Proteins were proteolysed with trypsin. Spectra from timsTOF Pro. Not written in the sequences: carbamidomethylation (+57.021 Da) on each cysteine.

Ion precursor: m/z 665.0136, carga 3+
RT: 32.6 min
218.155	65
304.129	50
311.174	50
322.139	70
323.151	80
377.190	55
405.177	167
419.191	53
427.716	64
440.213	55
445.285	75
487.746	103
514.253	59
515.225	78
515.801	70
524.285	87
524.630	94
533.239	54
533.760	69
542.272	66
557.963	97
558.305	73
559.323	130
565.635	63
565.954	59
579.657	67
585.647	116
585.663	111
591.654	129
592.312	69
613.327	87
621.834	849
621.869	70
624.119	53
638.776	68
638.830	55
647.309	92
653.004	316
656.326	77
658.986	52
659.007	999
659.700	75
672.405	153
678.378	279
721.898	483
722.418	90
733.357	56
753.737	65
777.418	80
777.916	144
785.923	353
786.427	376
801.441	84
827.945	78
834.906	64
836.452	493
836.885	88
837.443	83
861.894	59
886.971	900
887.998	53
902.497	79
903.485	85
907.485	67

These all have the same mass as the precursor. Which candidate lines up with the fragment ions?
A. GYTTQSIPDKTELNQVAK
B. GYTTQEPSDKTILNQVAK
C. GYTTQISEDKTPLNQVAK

The peptide is GYTTQSIPDKTELNQVAK (A). In terms of matched b and y ions, the counts are 13 for A, 8 for B and 9 for C.

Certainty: 0.99
Annotated peaks: 304.129: b3-H2O, 322.139: b3, 405.177: b4-H2O, 445.285: y4, 515.801: y9^2, 533.239: b5-H2O, 559.323: y5, 591.654: y16^3, 613.327: y11-NH3^2, 621.834: y11^2, 659.007: parent-H2O^3, 672.405: y6, 678.378: y12^2, 721.898: y13^2, 733.357: b7-H2O, 777.418: y14-NH3^2, 777.916: y14-NH3^2 isotope, 785.923: y14^2, 786.427: y14^2 isotope, 801.441: y7, 827.945: y15-NH3^2, 836.452: y15^2, 886.971: y16^2, 902.497: y8